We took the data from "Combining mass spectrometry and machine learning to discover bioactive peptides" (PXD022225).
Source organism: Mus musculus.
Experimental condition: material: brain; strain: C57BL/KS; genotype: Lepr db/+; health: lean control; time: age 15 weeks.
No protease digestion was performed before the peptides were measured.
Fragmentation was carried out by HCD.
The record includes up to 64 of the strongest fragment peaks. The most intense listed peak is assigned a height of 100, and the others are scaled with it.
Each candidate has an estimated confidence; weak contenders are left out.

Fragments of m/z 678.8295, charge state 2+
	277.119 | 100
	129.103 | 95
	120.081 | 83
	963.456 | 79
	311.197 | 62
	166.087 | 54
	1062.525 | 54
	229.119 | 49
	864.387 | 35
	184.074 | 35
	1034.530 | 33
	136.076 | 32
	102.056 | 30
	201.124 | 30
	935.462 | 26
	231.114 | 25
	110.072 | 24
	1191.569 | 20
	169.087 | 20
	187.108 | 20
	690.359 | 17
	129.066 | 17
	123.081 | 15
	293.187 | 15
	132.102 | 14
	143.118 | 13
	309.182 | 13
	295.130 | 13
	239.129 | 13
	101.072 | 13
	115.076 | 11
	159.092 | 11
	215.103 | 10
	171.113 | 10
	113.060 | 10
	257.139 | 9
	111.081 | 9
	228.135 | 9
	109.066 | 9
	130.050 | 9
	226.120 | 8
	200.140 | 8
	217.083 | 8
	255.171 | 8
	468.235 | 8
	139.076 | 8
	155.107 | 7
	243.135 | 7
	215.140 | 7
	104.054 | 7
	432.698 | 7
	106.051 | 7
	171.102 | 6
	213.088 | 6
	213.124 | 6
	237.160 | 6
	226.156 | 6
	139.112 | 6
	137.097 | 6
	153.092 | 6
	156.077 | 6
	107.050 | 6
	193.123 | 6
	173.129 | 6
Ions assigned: 166.087 is y1 +F; 295.130 is y2 +E; 215.103 is b2 +DV; 864.387 is b8; 432.698 is b8++; 963.456 is b9 +V; 1062.525 is b10 +V; 1191.569 is b11 +E; 277.119 is y2-H2O; 187.108 is a2; 935.462 is a9; 1034.530 is a10; 201.124 is int VE-CO; 229.119 is int VE; 102.056 is E immonium; 120.081 is F immonium; 136.076 is Y immonium
Match: DVYRDGTGVVEF, 90%
Calculated monoisotopic mass: 1355.6357 Da | Precursor mass error: +6.4 ppm | Explained intensity: 52% | Cleavages seen: 5 of 11 | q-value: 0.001 | Protein: Serine/arginine-rich splicing factor 1 (Srsf1, Q6PDM2) | Location: 151-162 | Taxon: Mus musculus | Neutral mass: 1355.644 Da